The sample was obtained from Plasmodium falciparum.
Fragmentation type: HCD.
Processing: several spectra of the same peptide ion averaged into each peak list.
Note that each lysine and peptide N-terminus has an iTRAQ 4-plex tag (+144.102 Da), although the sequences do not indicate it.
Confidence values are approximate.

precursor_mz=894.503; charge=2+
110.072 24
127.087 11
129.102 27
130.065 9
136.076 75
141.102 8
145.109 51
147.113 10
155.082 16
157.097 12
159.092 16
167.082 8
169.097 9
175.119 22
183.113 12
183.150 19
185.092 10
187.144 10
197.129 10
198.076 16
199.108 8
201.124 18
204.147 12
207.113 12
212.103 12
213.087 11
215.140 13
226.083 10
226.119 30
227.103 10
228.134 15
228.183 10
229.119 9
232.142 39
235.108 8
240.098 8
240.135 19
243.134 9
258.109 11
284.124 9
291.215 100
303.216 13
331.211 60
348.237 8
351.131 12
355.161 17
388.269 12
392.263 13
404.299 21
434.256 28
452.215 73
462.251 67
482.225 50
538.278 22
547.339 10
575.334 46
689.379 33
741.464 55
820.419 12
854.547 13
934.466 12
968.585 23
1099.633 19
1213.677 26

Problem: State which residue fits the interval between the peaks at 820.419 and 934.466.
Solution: Gap 114.047: asparagine (N), residue mass 114.043.

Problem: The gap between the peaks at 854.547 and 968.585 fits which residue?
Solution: A difference of 114.038 is observed; it matches asparagine (N), residue mass 114.043.

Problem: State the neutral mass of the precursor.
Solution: Multiplying (m/z − 1.00728) by 2 gives a neutral mass of 1786.991 Da.

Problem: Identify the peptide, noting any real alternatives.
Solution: SVMLNMNLPAALLTR
Posterior probability: 0.99

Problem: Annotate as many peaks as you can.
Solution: 462.251 (b3), 331.211 (b2), 741.464 (y7), 145.109 (tag ion), 575.334 (b4), 232.142 (b1), 689.379 (b5), 434.256 (a3), 1213.677 (y11), 968.585 (y9), 175.119 (y1), 240.135 (internal PAA), 1099.633 (y10), 303.216 (a2), 854.547 (y8), 204.147 (a1), 934.466 (b7), 820.419 (b6), 547.339 (a4)

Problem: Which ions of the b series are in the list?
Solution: b1, b2, b3, b4, b5, b6 and b7.

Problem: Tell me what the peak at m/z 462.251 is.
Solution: m/z 462.251 = b3; the first 3 residues (SVM), charge 1+.